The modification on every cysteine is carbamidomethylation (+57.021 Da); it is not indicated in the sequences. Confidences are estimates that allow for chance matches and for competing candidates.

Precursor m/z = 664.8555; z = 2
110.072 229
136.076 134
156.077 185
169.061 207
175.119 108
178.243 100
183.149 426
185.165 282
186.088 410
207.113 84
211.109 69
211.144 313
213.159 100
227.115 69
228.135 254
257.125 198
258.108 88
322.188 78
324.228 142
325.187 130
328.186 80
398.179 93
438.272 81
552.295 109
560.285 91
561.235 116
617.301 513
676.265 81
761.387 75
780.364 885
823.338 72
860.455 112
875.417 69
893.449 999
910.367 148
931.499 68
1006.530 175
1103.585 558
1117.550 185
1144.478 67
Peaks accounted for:
- b2 +LV, 213.159
- b3 +D, 328.186
- a2, 185.165
Candidate: LVDAAVEAGADAVK
Probability: 0.60
Other contenders: none of these (prob. 0.40)

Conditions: Sampled organism(s): Moorella thermoacetica ATCC 39073. Recorded for this sample: strain: ATCC 39073. The peptides result from digestion with trypsin. Spectra were acquired by HCD fragmentation; the instrument was Orbitrap Fusion Lumos.